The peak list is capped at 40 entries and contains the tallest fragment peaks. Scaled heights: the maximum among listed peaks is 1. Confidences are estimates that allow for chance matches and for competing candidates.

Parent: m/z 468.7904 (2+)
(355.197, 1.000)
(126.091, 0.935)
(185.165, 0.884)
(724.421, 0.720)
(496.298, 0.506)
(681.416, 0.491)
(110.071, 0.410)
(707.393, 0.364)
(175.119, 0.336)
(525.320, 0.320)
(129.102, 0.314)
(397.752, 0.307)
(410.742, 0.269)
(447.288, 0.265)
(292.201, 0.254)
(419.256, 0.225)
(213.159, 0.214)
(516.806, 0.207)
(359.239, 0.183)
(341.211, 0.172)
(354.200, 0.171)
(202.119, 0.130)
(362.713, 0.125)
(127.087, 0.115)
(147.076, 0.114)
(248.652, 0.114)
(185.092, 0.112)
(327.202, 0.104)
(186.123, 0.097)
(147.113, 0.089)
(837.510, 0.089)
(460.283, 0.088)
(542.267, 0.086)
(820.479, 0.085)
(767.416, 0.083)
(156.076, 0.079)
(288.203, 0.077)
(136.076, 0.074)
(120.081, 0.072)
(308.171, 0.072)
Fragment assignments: 175.119 is y1 +R; 288.203 is y2 +I; 359.239 is y3 +A; 496.298 is y4 +H; 248.652 is y4++; 724.421 is y6 +GK(carb); 362.713 is y6++; 837.510 is y7 +L; 419.256 is y7++; 213.159 is b2 +VL; 707.393 is y6-NH3; 354.200 is y6-NH3++; 820.479 is y7-NH3; 410.742 is y7-NH3++; 185.165 is a2; 110.071 is imm(H)
Interpretation: VLGK(carb)HAIR (probable, 90%)
Modifications: carbamylation on K4 | Molecular formula: C41H73N15O10 | Precursor mass error: -0.3 ppm | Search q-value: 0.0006 | Taxon: Streptomyces coelicolor | Measured neutral mass: 935.566 Da

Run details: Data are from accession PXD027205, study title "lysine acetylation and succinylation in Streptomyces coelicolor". The sample was taken from Streptomyces coelicolor. Recorded for this sample: strain: M145; material: mycelium cells; medium: TSB with 50 mM glucose; time: log phase, 2 days. Protease: trypsin. The spectra come from Q Exactive HF-X, and fragmentation was by HCD.